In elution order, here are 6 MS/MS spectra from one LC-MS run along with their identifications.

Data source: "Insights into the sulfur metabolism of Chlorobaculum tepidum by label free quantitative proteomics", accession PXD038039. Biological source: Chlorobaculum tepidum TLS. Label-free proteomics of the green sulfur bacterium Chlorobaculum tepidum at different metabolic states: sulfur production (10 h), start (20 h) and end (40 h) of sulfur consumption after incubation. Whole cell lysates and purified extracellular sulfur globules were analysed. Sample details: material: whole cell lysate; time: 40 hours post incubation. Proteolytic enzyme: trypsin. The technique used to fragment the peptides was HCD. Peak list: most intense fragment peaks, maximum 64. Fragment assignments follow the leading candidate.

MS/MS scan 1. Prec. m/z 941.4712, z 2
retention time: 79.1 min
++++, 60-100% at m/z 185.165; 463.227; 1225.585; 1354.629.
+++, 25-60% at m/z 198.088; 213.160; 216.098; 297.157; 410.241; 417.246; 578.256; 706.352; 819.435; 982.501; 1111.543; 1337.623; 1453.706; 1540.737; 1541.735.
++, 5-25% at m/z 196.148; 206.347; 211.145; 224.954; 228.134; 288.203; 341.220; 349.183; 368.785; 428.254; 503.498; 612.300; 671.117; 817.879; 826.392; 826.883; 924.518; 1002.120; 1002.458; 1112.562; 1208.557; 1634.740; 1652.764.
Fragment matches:
349.183 → y3
463.227 → y4
578.256 → y5
706.352 → y6
819.435 → y7
982.501 → y8
1111.543 → y9
1225.585 → y10
1354.629 → y11
1453.706 → y12
1540.737 → y13
213.160 → b2
341.220 → b3
428.254 → b4
1208.557 → y10-NH3
826.392 → y14-NH3(2+)
410.241 → b4-H2O
185.165 → a2
198.088 → internal-QS-H2O
216.098 → internal-QS
228.134 → internal-VQ
1541.735 → y13 13C
ID: LVQSVENEYLKDNSSR selected as M+1
P(correct): 99%
Also possible: n/a
Calculated mass: 1879.9276 Da
Taxon: Chlorobaculum tepidum
Precursor neutral mass: 1880.928 Da (M+1 peak)

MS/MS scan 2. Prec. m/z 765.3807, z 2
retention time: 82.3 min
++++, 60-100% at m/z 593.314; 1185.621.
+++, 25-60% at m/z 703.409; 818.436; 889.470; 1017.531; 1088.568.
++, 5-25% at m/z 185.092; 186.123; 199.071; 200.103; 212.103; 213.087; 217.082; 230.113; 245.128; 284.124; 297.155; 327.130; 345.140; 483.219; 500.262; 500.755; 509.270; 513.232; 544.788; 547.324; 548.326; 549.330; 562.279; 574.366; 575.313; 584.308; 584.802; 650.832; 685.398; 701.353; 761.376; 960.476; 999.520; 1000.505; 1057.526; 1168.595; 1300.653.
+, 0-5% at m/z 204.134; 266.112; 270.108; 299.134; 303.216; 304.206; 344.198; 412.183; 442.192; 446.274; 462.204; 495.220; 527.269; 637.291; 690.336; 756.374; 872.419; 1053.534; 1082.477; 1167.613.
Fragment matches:
303.216 → y2
574.366 → y5
703.409 → y6
818.436 → y7
889.470 → y8
1017.531 → y9
509.270 → y9(2+)
1088.568 → y10
544.788 → y10(2+)
1185.621 → y11
593.314 → y11(2+)
1300.653 → y12
650.832 → y12(2+)
701.353 → y13(2+)
230.113 → b3
345.140 → b4
442.192 → b5
513.232 → b6
685.398 → y6-H2O
999.520 → y9-H2O
1000.505 → y9-NH3
500.262 → y9-H2O(2+)
500.755 → y9-NH3(2+)
1167.613 → y11-H2O
1168.595 → y11-NH3
584.308 → y11-H2O(2+)
584.802 → y11-NH3(2+)
212.103 → b3-H2O
327.130 → b4-H2O
495.220 → b6-H2O
756.374 → p-H2O(2+)
185.092 → internal-DP-CO
199.071 → internal-TD-H2O
200.103 → internal-AQ
213.087 → internal-DP
217.082 → internal-TD
284.124 → internal-DPA
297.155 → internal-PAQ
412.183 → internal-DPAQ
483.219 → internal-PAQAD
ID: GATDPAQADEGTIRK
P(correct): 99%
Also possible: n/a
Calculated mass: 1528.7481 Da
Taxon: Chlorobaculum tepidum
Precursor neutral mass: 1528.747 Da
Specificity: one end was not made by the enzyme

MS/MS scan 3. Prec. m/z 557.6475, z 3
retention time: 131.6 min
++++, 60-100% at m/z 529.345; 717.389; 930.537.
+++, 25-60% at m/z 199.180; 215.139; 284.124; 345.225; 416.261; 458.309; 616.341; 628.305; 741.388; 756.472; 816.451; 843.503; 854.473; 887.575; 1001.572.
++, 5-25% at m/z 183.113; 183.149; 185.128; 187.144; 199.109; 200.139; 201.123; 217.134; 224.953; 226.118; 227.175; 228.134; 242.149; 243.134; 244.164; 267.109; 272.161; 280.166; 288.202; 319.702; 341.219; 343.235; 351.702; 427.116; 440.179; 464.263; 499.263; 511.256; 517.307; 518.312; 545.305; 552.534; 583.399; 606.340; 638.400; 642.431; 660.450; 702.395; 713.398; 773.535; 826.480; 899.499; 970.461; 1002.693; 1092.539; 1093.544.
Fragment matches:
288.202 → y2
416.261 → y3
545.305 → y4
616.341 → y5
717.389 → y6
816.451 → y7
499.263 → b4
628.305 → b5
741.388 → b6
854.473 → b7
713.398 → a6
826.480 → a7
272.161 → internal-VTA
ID: RQVDELLVTAEQLR selected as M+1
P(correct): 99%
Also possible: n/a
Calculated mass: 1668.9159 Da
Taxon: Chlorobaculum tepidum
Precursor neutral mass: 1669.921 Da (M+1 peak)

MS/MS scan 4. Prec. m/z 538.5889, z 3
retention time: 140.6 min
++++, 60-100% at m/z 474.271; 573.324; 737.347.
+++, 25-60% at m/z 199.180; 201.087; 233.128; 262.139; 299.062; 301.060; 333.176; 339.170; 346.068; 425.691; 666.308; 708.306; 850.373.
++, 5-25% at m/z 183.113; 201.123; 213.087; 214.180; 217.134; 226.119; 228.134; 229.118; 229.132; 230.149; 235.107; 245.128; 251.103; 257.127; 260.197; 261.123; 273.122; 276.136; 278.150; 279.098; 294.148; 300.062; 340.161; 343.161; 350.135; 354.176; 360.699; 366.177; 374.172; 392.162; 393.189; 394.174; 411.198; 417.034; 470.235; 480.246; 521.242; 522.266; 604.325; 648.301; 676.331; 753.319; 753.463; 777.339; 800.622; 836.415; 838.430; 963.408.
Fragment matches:
262.139 → y2
333.176 → y3
480.246 → y4
666.308 → y6
737.347 → y7
836.415 → y8
228.134 → b3
343.161 → b4
648.301 → b7
777.339 → b8
276.136 → internal-GFA
350.135 → internal-DYA
ID: GGLDYAAEVAEGFADK selected as M+1
P(correct): 99%
Also possible: n/a
Calculated mass: 1611.7417 Da
Taxon: Chlorobaculum tepidum
Precursor neutral mass: 1612.745 Da (M+1 peak)

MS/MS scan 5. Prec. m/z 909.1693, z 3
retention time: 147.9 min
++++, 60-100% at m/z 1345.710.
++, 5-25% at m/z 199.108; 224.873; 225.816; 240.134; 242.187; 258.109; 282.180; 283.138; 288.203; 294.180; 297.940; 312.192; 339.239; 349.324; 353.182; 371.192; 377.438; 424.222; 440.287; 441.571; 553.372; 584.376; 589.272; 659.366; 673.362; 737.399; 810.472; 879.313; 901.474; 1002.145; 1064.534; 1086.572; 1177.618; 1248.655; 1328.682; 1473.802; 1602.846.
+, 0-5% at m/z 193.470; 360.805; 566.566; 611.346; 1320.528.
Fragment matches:
288.203 → y2
659.366 → y5
901.474 → y7
1064.534 → y8
1177.618 → y9
1248.655 → y10
1345.710 → y11
673.362 → y11(2+)
1473.802 → y12
737.399 → y12(2+)
1602.846 → y13
1086.572 → y18(2+)
199.108 → b2
312.192 → b3
440.287 → b4
553.372 → b5
810.472 → b7
1328.682 → y11-NH3
294.180 → b3-H2O
242.187 → internal-LK
258.109 → internal-EQ
282.180 → internal-PAI
339.239 → internal-PLK
353.182 → internal-IEQ-H2O
371.192 → internal-IEQ
ID: TPLKIEQLAQEKPAIYNQLEEIR selected as M+1
P(correct): 99%
Also possible: n/a
Calculated mass: 2723.4858 Da
Taxon: Chlorobaculum tepidum
Precursor neutral mass: 2724.486 Da (M+1 peak)

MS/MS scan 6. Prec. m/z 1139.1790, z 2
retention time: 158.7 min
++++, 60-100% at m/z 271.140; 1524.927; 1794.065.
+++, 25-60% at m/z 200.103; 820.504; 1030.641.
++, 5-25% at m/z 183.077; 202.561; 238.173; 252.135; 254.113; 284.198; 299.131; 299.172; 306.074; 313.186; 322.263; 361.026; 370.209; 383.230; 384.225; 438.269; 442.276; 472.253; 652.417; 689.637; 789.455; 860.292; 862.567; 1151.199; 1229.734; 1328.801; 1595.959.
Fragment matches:
442.276 → y4
652.417 → y6
820.504 → y8
1030.641 → y10
1229.734 → y12
1328.801 → y13
1524.927 → y15
1595.959 → y16
1794.065 → y18
200.103 → b2
271.140 → b3
370.209 → b4
183.077 → b2-NH3
254.113 → b3-NH3
284.198 → internal-AVL
299.172 → internal-QAV
383.230 → internal-LPTA
ID: AQAVLPTAPVVAQPIPAPLPAVR selected as M+1
P(correct): 99%
Also possible: n/a
Calculated mass: 2275.3416 Da
Taxon: Chlorobaculum tepidum
Precursor neutral mass: 2276.343 Da (M+1 peak)